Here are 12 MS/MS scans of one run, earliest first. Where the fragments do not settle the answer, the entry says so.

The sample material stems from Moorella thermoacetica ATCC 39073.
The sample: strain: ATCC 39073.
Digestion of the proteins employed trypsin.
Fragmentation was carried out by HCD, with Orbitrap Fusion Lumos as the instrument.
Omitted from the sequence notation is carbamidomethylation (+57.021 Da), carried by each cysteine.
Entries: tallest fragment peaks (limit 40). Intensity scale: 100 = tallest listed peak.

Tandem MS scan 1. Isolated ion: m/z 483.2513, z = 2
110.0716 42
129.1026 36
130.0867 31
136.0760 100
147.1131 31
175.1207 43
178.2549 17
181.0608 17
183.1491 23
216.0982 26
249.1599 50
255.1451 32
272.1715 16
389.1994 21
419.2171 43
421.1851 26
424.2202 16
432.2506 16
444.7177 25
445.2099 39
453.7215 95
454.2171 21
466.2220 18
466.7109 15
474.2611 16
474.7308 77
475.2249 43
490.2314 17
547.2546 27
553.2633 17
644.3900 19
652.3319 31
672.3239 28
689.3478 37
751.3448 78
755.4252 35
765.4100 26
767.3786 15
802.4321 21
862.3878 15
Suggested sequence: YLQEN[Deamidated]GLK - highly likely / YLQGEIDK - less likely
Another sequence also explains some of the peaks.
Residues the ladder does not order: Q3-E4, N5-L7
Peak labels, assuming the first: 129.10 y1-H2O, 130.09 y1-NH3, 136.08 imm Y, 147.11 y1, 249.16 a2, 432.25 y4, 474.73 parent-NH3^2, 672.32 y6-NH3, 689.35 y6, 802.43 y7

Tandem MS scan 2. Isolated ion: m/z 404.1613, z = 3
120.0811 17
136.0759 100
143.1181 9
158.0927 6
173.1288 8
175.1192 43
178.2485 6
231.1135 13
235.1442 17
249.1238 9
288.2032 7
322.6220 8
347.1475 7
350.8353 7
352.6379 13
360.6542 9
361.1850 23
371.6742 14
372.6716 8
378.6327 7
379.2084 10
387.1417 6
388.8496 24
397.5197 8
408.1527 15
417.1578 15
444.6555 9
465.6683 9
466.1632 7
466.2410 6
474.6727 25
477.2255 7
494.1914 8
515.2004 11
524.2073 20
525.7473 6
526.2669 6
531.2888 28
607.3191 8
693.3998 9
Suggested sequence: YVDEAESFGR with a calcium ion in place of two protons (+37.947 Da) (unlocalised) - highly likely
Peak labels: 120.08 imm F, 136.08 imm Y, 158.09 y1-NH3, 175.12 y1, 235.14 a2, 352.64 y6^2, 379.21 y3, 408.15 y7-H2O^2, 417.16 y7^2, 465.67 y8-H2O^2, 466.16 y8-NH3^2, 466.24 y4, 474.67 y8^2, 515.20 y9-H2O^2, 524.21 y9^2

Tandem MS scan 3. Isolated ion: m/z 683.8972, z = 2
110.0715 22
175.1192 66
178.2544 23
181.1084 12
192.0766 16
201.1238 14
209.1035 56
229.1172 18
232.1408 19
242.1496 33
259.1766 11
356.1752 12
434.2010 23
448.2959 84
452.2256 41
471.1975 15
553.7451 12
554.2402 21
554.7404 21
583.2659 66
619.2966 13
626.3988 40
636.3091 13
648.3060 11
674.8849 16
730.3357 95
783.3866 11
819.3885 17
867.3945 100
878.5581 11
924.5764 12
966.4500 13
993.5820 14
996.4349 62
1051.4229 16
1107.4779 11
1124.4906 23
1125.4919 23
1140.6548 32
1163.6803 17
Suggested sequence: AHFDLRPGAIIR selected as M+1 - highly likely
Residues the ladder does not order: A1-H2, L5-R6, P7-I11
Peak labels: 110.07 imm H, 175.12 y1, 181.11 a2, 209.10 b2, 242.15 internal GAI, 356.18 b3, 448.30 y8^2, 471.20 b4, 626.40 y6, 674.88 parent-NH3^2, 878.56 y8-NH3, 993.58 y9-NH3, 1140.65 y10-NH3

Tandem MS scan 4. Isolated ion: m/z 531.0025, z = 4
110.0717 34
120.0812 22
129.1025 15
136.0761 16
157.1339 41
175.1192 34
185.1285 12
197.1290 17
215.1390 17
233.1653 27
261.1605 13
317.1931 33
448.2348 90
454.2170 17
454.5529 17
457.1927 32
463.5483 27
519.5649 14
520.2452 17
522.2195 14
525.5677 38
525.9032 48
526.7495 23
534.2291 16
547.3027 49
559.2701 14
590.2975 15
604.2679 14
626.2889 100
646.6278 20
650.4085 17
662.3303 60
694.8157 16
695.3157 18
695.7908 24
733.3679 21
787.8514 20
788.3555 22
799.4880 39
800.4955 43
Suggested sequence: ALSTHALSIFGDHADVMAAR and a calcium ion in place of two protons (+37.947 Da), position not fixed by the fragments - about even
Peak labels: 110.07 imm H, 120.08 imm F, 157.13 a2, 175.12 y1, 185.13 b2, 233.17 internal IF-CO, 261.16 internal IF, 317.19 y3, 448.23 y4, 463.55 b13^3, 525.57 b15^3, 525.90 b15^3+i, 526.75 parent-NH3^4, 547.30 y5, 626.29 b12^2, 662.33 y6, 694.82 b13^2, 695.32 b13^2+i, 733.37 y7, 787.85 b15^2, 788.36 b15^2+i

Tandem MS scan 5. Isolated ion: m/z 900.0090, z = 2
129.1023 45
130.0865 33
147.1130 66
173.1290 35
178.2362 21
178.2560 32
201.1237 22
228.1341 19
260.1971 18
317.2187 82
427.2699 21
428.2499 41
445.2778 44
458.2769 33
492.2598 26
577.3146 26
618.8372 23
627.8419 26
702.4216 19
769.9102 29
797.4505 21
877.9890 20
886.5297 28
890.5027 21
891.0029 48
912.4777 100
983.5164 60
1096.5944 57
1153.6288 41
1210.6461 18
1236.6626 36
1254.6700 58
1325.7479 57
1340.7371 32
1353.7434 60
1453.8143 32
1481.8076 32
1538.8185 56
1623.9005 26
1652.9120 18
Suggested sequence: TVTRPLEDALGTVQGIK selected as M+1 - almost certain
Residues the ladder does not order: T1-V2, T3-R4, P5-E7
Peak labels: 129.10 y1-H2O, 130.09 y1-NH3, 147.11 y1, 173.13 a2, 201.12 b2, 228.13 internal VQ, 260.20 y2, 317.22 y3, 427.27 y4-H2O, 428.25 y4-NH3, 445.28 y4, 458.28 b4, 492.26 b9^2, 577.31 b11^2, 618.84 b12-H2O^2, 627.84 b12^2, 702.42 y7, 769.91 b15^2, 797.45 b7, 886.53 y9, 890.50 parent-H2O^2, 891.00 parent-NH3^2, 912.48 b8, 983.52 b9, 1096.59 b10, 1153.63 b11, 1236.66 b12-H2O, 1254.67 b12, 1325.75 a13, 1340.74 y13, 1353.74 b13, 1481.81 b14, 1538.82 b15

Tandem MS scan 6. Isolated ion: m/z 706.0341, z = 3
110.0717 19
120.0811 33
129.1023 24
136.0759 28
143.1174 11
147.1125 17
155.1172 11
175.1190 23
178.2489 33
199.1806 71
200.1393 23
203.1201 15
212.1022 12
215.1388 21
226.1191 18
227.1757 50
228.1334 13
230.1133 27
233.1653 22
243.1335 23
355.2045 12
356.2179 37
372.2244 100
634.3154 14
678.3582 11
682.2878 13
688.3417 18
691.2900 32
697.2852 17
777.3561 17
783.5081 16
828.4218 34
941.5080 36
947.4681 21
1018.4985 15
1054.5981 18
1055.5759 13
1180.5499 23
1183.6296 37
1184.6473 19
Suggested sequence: QVIQ[Deamidated]AAKDEIAGLSDDEIAK selected as M+1 - more likely than not / QVIQAAKDEIAGLSDDEIAK selected as M+2 - less likely
The extra dalton could be deamidation or an isotope peak.
Peak labels, assuming the first: 129.10 y1-H2O, 147.11 y1, 200.14 a2, 228.13 b2, 688.34 y13^2, 777.36 y7, 828.42 b16^2, 947.47 y9, 1018.50 y10

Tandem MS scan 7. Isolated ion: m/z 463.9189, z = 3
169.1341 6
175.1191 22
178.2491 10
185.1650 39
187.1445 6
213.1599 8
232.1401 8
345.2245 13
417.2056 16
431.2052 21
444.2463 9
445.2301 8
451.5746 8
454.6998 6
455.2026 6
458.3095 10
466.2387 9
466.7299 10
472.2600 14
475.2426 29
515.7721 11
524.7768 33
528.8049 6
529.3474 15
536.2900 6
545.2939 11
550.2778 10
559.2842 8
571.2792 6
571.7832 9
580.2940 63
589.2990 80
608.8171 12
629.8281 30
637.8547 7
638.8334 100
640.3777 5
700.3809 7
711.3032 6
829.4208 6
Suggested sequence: IVEVPVGEALIGR with a calcium ion in place of two protons (+37.947 Da); the site is not settled - highly likely
Peak labels: 175.12 y1, 185.17 a2, 213.16 b2, 232.14 y2, 345.22 y3, 458.31 y4, 466.24 y9-H2O^2, 466.73 y9-NH3^2, 475.24 y9^2, 515.77 y10-H2O^2, 524.78 y10^2, 529.35 y5, 580.29 y11-H2O^2, 589.30 y11^2, 629.83 y12-H2O^2, 638.83 y12^2

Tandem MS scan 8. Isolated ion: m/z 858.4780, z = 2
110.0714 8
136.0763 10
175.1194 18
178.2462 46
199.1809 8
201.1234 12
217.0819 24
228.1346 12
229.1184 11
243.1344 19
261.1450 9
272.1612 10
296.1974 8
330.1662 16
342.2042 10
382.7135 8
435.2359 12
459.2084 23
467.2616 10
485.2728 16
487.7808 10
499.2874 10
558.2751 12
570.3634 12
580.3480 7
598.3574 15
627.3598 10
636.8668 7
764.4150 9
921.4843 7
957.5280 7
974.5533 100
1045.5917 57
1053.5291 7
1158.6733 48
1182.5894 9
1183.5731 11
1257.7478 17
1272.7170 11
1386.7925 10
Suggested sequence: SELEVLAPLHNGPALR - almost certain
Residues the ladder does not order: S1-E2, P8-L9, N11-L15
Peak labels: 110.07 imm H, 175.12 y1, 201.12 internal EV-CO, 217.08 b2, 229.12 internal EV, 243.13 internal EL, 330.17 b3, 342.20 internal LEV, 459.21 b4, 487.78 y9^2, 558.28 b5, 627.36 y6, 764.42 y7, 957.53 y9-NH3, 974.55 y9, 1045.59 y10, 1158.67 y11, 1257.75 y12, 1386.79 y13

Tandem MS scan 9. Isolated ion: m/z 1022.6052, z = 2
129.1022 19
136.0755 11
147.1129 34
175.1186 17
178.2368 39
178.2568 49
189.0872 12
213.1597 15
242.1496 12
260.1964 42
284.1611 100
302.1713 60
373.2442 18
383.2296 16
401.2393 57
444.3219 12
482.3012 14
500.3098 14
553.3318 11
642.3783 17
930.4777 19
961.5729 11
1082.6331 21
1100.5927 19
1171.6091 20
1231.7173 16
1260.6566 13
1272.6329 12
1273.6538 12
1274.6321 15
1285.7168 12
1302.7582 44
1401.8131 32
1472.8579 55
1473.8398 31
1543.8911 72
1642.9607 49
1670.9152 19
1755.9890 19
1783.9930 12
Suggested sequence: TSLVVAAVANRPGSLYAILK selected as M+1 - almost certain
Residues the ladder does not order: T1-S2, N10-R11, P12-Y16
Peak labels: 129.10 y1-H2O, 136.08 imm Y, 147.11 y1, 189.09 b2, 213.16 internal LV, 242.15 internal VAA, 260.20 y2, 284.16 b3-H2O, 302.17 b3, 373.24 a4, 383.23 b4-H2O, 401.24 b4, 444.32 y4, 482.30 b5-H2O, 500.31 b5, 553.33 b6-H2O, 642.38 b7, 961.57 y9, 1082.63 b11, 1231.72 y11, 1285.72 y12-NH3, 1302.76 y12, 1401.81 y13, 1472.86 y14, 1543.89 y15, 1642.96 y16, 1670.92 b17, 1783.99 b18

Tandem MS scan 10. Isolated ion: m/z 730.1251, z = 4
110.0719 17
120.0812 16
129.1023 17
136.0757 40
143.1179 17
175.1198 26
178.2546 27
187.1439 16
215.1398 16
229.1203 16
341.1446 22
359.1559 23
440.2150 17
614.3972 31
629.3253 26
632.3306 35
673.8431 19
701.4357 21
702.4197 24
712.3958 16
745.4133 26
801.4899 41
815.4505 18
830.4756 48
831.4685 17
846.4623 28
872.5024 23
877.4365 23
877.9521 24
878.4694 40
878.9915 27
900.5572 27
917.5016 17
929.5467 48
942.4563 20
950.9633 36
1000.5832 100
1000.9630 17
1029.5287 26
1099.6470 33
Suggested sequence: WLEDHLGQVVLHGDATEVATLEEAGVK selected as M+1 - about even
Peak labels: 110.07 imm H, 129.10 y1-H2O, 632.33 y6, 745.41 y7, 846.46 y8, 877.44 b16-H2O^2, 917.50 y9, 942.46 b17-NH3^2, 950.96 b17^2

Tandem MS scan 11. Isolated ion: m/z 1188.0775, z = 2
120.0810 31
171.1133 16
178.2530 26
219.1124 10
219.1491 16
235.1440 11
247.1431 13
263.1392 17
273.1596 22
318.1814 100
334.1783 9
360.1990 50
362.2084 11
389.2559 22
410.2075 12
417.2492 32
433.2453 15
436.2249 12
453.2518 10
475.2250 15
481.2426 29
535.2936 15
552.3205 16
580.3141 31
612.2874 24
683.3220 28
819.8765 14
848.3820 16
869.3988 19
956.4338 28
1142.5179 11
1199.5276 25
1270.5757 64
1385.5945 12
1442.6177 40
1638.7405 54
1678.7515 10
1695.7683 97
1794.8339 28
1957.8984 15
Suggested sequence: VAFVYVGPVGDAGWSWAHDQGR selected as M+1 - almost certain
Residues the ladder does not order: V1-A2, P8-V9, Q20-R22
Peak labels: 120.08 imm F, 171.11 b2, 219.11 internal AF, 219.15 internal FV-CO, 235.14 internal VY-CO, 247.14 internal FV, 263.14 internal VY, 318.18 b3, 360.20 y3, 362.21 internal VYV, 389.26 a4, 410.21 internal FVY, 417.25 b4, 475.23 y4, 481.24 internal AFVY, 552.32 a5, 580.31 b5, 612.29 y5, 683.32 y6, 819.88 y15^2, 848.38 y16^2, 869.40 y7, 956.43 y8, 1142.52 y9, 1199.53 y10, 1270.58 y11, 1385.59 y12, 1442.62 y13, 1638.74 y15, 1678.75 y16-NH3, 1695.77 y16, 1794.83 y17, 1957.90 y18

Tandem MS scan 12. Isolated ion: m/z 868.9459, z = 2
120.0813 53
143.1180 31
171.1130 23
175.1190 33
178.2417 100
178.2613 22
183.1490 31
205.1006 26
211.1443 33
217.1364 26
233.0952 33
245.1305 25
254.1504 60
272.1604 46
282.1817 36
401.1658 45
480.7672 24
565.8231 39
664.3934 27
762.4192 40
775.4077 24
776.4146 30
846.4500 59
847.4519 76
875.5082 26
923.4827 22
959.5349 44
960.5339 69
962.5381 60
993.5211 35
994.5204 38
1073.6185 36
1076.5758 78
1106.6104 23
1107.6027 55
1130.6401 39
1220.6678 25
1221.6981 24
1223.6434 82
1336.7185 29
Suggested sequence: N[Deamidated]GLDLFNSLMEIITR - highly likely
Residues the ladder does not order: N1-D4, M10-T14
Peak labels: 120.08 imm F, 175.12 y1, 401.17 b4, 762.42 y6, 875.51 y7, 962.54 y8, 1076.58 y9, 1223.64 y10, 1336.72 y11